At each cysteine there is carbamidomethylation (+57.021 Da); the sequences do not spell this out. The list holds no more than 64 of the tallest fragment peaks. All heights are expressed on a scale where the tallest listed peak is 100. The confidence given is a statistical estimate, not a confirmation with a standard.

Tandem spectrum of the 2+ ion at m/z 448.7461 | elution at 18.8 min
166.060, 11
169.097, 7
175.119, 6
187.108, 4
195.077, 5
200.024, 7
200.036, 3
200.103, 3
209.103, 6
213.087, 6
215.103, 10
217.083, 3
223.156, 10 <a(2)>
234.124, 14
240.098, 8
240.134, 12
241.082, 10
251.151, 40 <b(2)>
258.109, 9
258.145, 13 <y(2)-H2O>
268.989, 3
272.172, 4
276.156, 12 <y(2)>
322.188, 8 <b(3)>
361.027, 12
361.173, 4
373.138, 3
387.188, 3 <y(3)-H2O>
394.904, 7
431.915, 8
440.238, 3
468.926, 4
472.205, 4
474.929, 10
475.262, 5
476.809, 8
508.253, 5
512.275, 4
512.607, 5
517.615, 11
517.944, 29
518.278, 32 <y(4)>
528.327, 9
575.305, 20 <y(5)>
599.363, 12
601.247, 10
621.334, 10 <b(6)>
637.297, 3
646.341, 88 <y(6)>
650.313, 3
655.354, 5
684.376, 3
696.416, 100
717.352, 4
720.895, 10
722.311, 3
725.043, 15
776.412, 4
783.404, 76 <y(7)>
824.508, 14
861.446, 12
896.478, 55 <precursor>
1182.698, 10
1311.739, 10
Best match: LHAGIEEK
How sure: 0.99
Chemical formula: C39H65N11O13
Theoretical neutral mass: 895.4763 Da
Mass error: +1.5 ppm
Intensity explained: 43%
Cleavages seen: 5 of 7
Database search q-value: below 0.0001
Protein match: Aminotransferase class I/II-fold pyridoxal phosphate-dependent enzyme (FUT82_05765, A0AAE6IUN4)
Location: 371-378
Neutral mass: 895.478 Da
Residues the ladder does not order: I5-E6, E7-K8
Probably co-isolated: VDEQEAQEETEKKPAQKPR/5 at m/z 448.83, with y(1) 175.12, b(2) 215.10, y(2) 272.17, b(4) 472.21, y(4) 528.33, y(5) 599.36, b(5) 601.25, y(6) 696.42, y(7) 824.51, y(10) 1182.70, y(11) 1311.74

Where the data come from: Proteins were digested with trypsin. Spectra were acquired on Q Exactive.